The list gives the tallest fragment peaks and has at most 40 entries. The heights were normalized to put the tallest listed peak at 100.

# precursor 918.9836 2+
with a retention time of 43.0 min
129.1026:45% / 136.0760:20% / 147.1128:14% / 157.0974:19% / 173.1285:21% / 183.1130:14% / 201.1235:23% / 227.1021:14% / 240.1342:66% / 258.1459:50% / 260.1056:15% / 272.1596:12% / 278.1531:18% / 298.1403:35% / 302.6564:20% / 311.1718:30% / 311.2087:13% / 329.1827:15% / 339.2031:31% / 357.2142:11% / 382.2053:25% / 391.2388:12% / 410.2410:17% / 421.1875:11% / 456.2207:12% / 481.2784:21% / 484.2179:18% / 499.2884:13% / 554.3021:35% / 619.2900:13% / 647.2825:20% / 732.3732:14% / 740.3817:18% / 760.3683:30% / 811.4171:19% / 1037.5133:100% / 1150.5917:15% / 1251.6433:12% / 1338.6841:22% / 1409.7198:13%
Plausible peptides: {"GVTVAASTIPEAWYLMK": "99%"}
Modified residues: none
Mass error: +1.9 ppm
Intensity explained: 86%
Cleavages seen: 14 of 16
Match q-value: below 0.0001
Species: Echinococcus multilocularis
Measured neutral mass: 1835.953 Da
Peak annotations: {"a_2": 129.1026, "Y immonium": 136.0760, "y_1": 147.1128, "b_2": 157.0974, "internal-VT-CO": 173.1285, "internal-VT-H2O": 183.1130, "internal-VT": 201.1235, "internal-PE": 227.1021, "b_3-H2O": 240.1342, "b_3": 258.1459, "internal-TVA": 272.1596, "y_2": 278.1531, "internal-PEA": 298.1403, "internal-VAAS": 329.1827, "b_4-H2O": 339.2031, "b_4": 357.2142, "y_3": 391.2388, "b_5-H2O": 410.2410, "internal-AWY": 421.1875, "b_6-H2O": 481.2784, "internal-PEAW": 484.2179, "b_6": 499.2884, "y_4": 554.3021, "internal-PEAWY": 647.2825, "y_13-NH3²⁺": 732.3732, "y_5": 740.3817, "internal-PEAWYL": 760.3683, "y_6": 811.4171, "y_8": 1037.5133, "y_9": 1150.5917, "y_10": 1251.6433, "y_11": 1338.6841, "y_12": 1409.7198}

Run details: Origin (species): Echinococcus multilocularis. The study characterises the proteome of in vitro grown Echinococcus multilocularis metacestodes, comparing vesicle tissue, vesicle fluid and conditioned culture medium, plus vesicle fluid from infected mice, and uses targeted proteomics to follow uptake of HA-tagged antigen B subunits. Recorded for this sample: material: metacestode vesicle tissue; method: nanoLC C18, Q Exactive, data-dependent label-free. Protease for the digest: trypsin. MS/MS fragmentation: HCD.